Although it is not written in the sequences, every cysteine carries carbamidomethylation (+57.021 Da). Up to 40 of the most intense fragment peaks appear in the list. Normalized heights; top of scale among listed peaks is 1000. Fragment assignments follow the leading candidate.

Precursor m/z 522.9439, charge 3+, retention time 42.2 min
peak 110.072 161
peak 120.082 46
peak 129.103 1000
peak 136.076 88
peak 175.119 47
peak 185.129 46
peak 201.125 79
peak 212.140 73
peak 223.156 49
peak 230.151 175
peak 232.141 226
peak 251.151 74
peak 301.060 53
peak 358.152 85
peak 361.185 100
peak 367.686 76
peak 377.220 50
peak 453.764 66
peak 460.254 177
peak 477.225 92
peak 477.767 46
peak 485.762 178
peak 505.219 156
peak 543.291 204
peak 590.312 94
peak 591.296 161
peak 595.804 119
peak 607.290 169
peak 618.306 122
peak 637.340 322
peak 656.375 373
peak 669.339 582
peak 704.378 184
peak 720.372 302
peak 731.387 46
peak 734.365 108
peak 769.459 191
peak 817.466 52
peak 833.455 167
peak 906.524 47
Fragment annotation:
m/z 175.119: y1 +R
m/z 232.141: y2 +G
m/z 361.185: y3 +E
m/z 460.254: y4 +V
m/z 607.290: y5 +M[Oxidation]
m/z 720.372: y6 +I
m/z 833.455: y7 +I
m/z 485.762: y8²⁺ +H
m/z 595.804: y10²⁺ +GY
m/z 669.339: y11²⁺ +F
m/z 230.151: b2 +TK
m/z 377.220: b3 +F
m/z 734.365: b6 +GYH
m/z 367.686: b6²⁺
m/z 543.291: y5-CH4SO
m/z 656.375: y6-CH4SO
m/z 769.459: y7-CH4SO
m/z 906.524: y8-CH4SO
m/z 453.764: y8-CH4SO²⁺
m/z 637.340: y11-CH4SO²⁺
m/z 212.140: b2-H2O
m/z 223.156: internal-HI-CO
m/z 251.151: internal-HI
m/z 358.152: internal-GYH
m/z 505.219: internal-FGYH
m/z 110.072: imm H
m/z 120.082: imm F
m/z 136.076: imm Y
Peptide: TKFGYHIIM[Oxidation]VEGR 0.99
Modifications: oxidation on M9
Chemical formula: C71H111N19O19S
Error: +4.7 ppm
Backbone bonds with an ion: 10 of 12
Residues the ladder does not order: T1-K2, G4-Y5

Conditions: The sample material stems from Homo sapiens. Cleavage enzyme: trypsin. Method used for fragmentation: HCD.